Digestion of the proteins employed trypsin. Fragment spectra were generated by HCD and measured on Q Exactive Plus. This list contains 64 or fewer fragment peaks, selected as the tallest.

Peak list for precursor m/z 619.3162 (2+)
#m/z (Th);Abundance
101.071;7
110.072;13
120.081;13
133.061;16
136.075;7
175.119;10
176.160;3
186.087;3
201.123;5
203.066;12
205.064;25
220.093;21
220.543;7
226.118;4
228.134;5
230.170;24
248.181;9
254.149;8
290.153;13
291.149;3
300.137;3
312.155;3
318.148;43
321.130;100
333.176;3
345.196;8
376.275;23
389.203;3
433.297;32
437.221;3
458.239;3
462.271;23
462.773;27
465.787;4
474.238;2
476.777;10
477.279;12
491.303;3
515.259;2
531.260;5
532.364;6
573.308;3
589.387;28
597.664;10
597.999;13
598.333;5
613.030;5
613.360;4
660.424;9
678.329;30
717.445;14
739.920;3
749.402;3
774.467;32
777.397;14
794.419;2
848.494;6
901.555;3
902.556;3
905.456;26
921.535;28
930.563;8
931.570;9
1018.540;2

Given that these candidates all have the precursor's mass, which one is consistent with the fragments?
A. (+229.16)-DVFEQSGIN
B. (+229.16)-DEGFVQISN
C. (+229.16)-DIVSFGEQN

B - (+229.16)-DEGFVQISN. Number of matched b and y ions: 2 for A, 10 for B and 2 for C.

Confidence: 0.99
Marked peaks:
immonium Q 101.071
immonium F 120.081
y1 133.061
y2-NH3 203.066
y2 220.093
whole tag 230.170
y3 333.176
b1 345.196
b2 474.238
b3 531.260
b4 678.329
a5 749.402
b5 777.397
b6 905.456
b7 1018.540